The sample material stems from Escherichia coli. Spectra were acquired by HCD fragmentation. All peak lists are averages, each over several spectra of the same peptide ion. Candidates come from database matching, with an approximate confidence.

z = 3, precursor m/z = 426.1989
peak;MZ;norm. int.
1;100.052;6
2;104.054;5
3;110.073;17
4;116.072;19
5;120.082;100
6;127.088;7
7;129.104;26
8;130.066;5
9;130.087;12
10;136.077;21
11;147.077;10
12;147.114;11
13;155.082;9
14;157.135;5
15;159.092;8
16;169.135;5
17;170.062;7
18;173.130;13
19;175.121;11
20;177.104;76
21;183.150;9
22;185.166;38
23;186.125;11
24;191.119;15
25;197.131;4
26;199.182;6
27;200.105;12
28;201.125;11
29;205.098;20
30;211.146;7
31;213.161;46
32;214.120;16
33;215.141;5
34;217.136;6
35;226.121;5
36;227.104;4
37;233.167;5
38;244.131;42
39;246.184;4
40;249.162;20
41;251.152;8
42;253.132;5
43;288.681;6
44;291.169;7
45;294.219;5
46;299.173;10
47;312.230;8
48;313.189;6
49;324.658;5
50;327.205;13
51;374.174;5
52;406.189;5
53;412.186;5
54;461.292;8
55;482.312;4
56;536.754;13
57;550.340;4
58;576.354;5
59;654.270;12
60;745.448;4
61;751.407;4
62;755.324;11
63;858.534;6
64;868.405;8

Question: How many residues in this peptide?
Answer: Peptide length = 12 residues.

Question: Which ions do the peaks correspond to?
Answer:
| m/z | ion |
|---|---|
| 147.114 | y1 |
| 291.169 | y3 |
| 654.270 | y6 |
| 755.324 | y7 |
| 868.405 | y8 |
| 536.754 | y10++ |
| 205.098 | b2 |
| 129.104 | y1-H2O |
| 130.087 | y1-NH3 |
| 177.104 | a2 |
| 120.082 | imm(F) |

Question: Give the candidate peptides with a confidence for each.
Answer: GFGFITPEDGSK, carrying a sodium ion in place of a proton (+21.982 Da) at an undetermined site
P(correct): 0.99